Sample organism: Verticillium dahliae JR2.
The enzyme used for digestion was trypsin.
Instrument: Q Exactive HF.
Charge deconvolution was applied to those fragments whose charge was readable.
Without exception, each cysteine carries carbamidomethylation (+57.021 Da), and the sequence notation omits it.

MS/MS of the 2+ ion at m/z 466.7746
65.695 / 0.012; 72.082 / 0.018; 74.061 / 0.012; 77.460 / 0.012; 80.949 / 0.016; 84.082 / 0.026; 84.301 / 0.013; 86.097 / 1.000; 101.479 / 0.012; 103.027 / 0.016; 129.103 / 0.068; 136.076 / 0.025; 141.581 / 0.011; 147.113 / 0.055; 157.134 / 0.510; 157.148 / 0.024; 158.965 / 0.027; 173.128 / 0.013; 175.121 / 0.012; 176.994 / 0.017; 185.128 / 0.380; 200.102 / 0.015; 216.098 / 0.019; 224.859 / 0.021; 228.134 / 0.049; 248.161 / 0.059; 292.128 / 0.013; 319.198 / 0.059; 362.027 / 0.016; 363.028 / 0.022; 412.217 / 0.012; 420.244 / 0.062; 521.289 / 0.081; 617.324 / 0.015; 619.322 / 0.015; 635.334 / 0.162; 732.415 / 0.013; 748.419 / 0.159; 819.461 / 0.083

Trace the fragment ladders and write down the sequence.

Precursor at m/z 466.7746 and 2+, hence neutral mass 931.535 Da.

We read the y series from the C-terminus, starting from water plus a proton (19.018):
y1 147.113: +128.095 = K
y2 248.161: +101.048 = T
y3 319.198: +71.037 = A
y4 420.244: +101.046 = T
y5 521.289: +101.045 = T
y6 635.334: +114.045 = N
y7 748.419: +113.085 = L/I
y8 819.461: +71.042 = A
Last y ion to MH+: 113.08 = L/I

The peptide LALNTTATK is the match, with a theoretical mass of 931.534 Da. These steps cannot tell L from I.

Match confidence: almost certain, 99%
Fragment assignments:
* 74.061 = imm T
* 84.082 = imm K-NH3
* 86.097 = imm L/I
* 129.103 = y1-H2O
* 147.113 = y1
* 157.134 = a2
* 185.128 = b2
* 216.098 = int NT
* 228.134 = int LN
* 248.161 = y2
* 319.198 = y3
* 420.244 = y4
* 521.289 = y5
* 617.324 = y6-H2O
* 635.334 = y6
* 748.419 = y7
* 819.461 = y8